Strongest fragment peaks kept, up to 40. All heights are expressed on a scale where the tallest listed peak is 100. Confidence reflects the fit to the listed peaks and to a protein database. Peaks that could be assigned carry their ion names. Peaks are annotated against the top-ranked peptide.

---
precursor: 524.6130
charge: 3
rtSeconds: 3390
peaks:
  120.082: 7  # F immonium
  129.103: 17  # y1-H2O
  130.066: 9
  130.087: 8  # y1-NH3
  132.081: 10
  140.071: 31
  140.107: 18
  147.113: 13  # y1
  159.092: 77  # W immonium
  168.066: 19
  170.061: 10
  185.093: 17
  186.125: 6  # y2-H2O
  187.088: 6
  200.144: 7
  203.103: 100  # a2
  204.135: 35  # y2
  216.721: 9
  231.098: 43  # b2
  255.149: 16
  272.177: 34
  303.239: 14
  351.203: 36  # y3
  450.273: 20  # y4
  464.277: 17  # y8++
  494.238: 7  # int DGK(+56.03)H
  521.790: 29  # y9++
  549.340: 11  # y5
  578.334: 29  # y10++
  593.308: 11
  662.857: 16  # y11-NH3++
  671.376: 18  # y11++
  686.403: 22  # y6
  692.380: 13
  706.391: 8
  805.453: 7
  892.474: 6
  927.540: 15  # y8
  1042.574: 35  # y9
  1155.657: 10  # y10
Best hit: TEWLDGK(+56.03)HVVFGK
Est. probability: 90%
Molecular formula: C74H110N18O20 | Matched intensity: 70% | Backbone bonds with an ion: 10 of 12 | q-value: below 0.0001 | Order taken from the database: T1-E2, G6-K7

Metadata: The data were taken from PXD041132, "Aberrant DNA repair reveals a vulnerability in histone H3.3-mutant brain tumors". The biological material was derived from Homo sapiens. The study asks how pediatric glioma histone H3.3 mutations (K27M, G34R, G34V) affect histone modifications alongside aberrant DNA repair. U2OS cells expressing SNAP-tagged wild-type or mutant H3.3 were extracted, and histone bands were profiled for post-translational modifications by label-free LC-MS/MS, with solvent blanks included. The sample: strain: U2OS; material: cells (histone gel bands from total extract). Digestion: trypsin. The peptide ions were fragmented by HCD; the mass spectrometer was Q Exactive HF.